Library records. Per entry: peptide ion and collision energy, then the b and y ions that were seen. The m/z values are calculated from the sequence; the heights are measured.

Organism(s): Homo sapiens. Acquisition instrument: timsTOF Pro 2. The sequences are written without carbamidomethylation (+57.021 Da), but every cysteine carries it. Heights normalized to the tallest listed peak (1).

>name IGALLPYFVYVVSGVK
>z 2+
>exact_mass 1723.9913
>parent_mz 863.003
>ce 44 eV
m/z,I,assignment
242.150,0.36,b3
246.181,0.65,y2
355.234,1.00,b4
390.235,0.30,y4
468.318,0.42,b5
565.371,0.33,b6
588.372,0.23,y6
728.434,0.19,b7
751.435,0.35,y7
850.503,0.32,y8
997.572,0.26,y9
1160.635,0.27,y10
1257.688,0.75,y11
1370.772,0.32,y12
1611.915,0.15,y15

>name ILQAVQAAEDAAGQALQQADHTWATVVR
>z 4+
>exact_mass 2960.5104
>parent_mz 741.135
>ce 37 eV
m/z,I,assignment
355.234,0.63,b3
426.271,0.65,b4
525.340,0.55,b5
545.341,0.46,y5
578.299,0.38,y10++
653.398,0.39,b6
706.357,0.48,y12++
724.435,0.60,b7
731.420,0.07,y6
762.900,1.00,y13++
798.418,0.58,y14++
832.468,0.68,y7
890.958,0.94,y16++
924.515,0.82,b9
926.477,0.67,y17++
961.995,0.27,y18++
1019.509,0.66,y19++
1039.542,0.53,b10
1065.532,0.40,b21++
1084.030,0.53,y20++
1110.579,0.14,b11
1119.549,0.31,y21++
1155.067,0.73,y22++

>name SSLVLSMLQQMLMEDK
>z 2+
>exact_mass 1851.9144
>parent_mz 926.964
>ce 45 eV
m/z,I,assignment
147.113,0.07,y1
288.155,1.00,b3
387.224,0.31,b4
391.182,0.69,y3
500.308,0.31,b5
522.223,0.75,y4
587.340,0.40,b6
635.307,0.88,y5
718.380,0.79,b7
766.347,0.73,y6
831.464,0.45,b8
894.406,0.38,y7
1022.465,0.80,y8
1087.582,0.17,b10
1135.549,0.47,y9
1218.622,0.43,b11
1266.589,0.50,y10
1353.621,0.43,y11
1466.705,0.17,y12

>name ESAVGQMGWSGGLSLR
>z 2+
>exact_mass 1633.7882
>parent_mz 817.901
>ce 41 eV
m/z,I,assignment
217.082,0.30,b2
288.119,0.47,b3
375.235,0.42,y3
387.187,0.45,b4
488.319,0.24,y4
545.341,0.28,y5
572.267,0.63,b6
602.362,0.89,y6
689.394,0.51,y7
703.308,0.21,b7
760.329,0.28,b8
875.473,0.26,y8
932.495,1.00,y9
946.409,0.13,b9
1033.441,0.23,b10
1063.535,0.33,y10
1147.484,0.15,b12
1191.594,0.10,y11
1248.615,0.16,y12
1347.684,0.25,y13
1418.721,0.27,y14